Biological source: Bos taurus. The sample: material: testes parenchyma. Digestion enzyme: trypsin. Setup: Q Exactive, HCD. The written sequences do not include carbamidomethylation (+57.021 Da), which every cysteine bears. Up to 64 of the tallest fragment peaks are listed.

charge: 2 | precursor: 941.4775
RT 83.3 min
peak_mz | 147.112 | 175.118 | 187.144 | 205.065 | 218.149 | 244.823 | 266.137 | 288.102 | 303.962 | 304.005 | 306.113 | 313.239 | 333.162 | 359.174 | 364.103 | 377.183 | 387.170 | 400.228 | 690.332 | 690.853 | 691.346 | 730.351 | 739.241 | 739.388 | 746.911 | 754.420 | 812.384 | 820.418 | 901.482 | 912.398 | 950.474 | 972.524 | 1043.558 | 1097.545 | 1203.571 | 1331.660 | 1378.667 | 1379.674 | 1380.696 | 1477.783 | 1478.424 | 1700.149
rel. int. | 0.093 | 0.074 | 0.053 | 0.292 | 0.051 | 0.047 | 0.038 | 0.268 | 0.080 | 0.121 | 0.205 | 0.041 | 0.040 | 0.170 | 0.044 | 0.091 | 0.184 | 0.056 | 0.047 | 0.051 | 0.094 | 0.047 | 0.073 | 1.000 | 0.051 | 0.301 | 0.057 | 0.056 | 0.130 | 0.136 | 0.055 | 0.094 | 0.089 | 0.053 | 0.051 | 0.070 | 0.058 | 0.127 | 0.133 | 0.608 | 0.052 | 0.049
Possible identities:
1. M[Oxidation]GTVPPGTQVEQLFYAK [very likely, 90%]
Mods: oxidation on M1 | Calculated mass: 1880.9342 Da | Error: +3.3 ppm | Cleavages seen: 6 of 16 | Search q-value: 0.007 | Source protein: Sideroflexin-2 (SFXN2, Q5EA43) | Order not fixed by the main ion series: M1-G2, P6-Y15
Interpreted peaks: {"y1": 147.112, "b2": 205.065, "y2": 218.149, "b3-H2O": 288.102, "b3": 306.113, "b4-H2O": 387.170, "y12++": 690.853, "y13++": 739.388, "y12": 1380.696, "y13": 1477.783}